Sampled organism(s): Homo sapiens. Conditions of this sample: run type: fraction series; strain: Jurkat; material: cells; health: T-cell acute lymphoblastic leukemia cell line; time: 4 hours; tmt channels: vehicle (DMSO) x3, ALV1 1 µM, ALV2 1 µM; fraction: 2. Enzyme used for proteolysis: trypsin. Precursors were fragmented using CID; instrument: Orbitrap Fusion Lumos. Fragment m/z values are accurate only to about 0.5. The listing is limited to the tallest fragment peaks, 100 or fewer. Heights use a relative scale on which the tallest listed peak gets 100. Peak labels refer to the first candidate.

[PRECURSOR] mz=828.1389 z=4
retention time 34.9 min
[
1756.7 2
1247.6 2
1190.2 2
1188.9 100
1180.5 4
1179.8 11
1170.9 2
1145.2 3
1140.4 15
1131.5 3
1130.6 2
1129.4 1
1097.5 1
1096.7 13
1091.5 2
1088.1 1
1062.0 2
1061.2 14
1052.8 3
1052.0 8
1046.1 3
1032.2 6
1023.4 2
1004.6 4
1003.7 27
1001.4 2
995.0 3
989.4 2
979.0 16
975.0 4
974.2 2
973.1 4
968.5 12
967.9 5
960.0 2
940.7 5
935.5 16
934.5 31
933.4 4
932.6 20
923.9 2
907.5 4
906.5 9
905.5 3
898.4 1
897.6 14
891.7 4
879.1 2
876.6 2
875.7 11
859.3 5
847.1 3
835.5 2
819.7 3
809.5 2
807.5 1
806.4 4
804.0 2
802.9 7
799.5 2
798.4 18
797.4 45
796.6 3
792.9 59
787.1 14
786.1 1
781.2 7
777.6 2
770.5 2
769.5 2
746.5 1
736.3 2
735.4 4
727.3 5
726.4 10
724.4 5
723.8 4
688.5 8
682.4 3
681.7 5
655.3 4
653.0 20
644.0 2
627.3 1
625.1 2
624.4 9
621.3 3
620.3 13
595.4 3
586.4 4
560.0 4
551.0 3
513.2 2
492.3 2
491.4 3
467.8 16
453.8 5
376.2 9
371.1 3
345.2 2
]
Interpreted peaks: 376.2 y1+ +K[TMT6plex] | 491.4 y2+ +D | 620.3 y3+ +E | 735.4 y4+ +D | 806.4 y5+ +A | 905.5 y6+ +V | 624.4 y9++ +RGE | 847.1 y13++ | 875.7 y14++ +G | 932.6 y15++ +N | 967.9 y16++ +A | 1003.7 y17++ +A | 1061.2 y18++ +D | 1096.7 y19++ +A | 1140.4 y20++ +S | 1188.9 y21++ +P | 792.9 y21+++ | 345.2 b1+ +[TMT6plex]-D | 655.3 b3+ +FY | 726.4 b4+ +A | 797.4 b5+ +A | 934.5 b6+ +H | 467.8 b6++ | 595.4 b9++ +PSA | 653.0 b10++ +D | 688.5 b11++ +A | 723.8 b12++ +A | 809.5 b14++ +NG | 897.6 b24+++ | 979.0 b26+++ +ED | 1052.0 y18-H2O++ | 1179.8 y21-H2O++ | 906.5 a6+ | 787.1 y21-H2O+++ or y21-NH3+++ | 621.3 y3+ M+1 | 727.3 b4+ M+1 | 736.3 y4+ M+1 | 798.4 b5+ M+1 | 807.5 y5+ M+1 | 935.5 b6+ M+1
Ranking: {"[TMT6plex]-DFYAAHPSADAANGSNEDRGEVADEDK[TMT6plex]": "very high"}
Modified residues: a TMT 6/10/11-plex tag on the N-terminus and a TMT 6/10/11-plex tag on K27
Molecular formula: C133[13C]8H211N37[15N]2O53
Calculated monoisotopic mass: 3308.5224 Da
Matched intensity: 77%
Backbone bonds with an ion: 20 of 26
From protein: Polycomb complex protein BMI-1 (BMI1, P35226)
Location: 96-122
Species: Homo sapiens
Stretches of unproven order: F2-Y3, S15-D18, R19-E21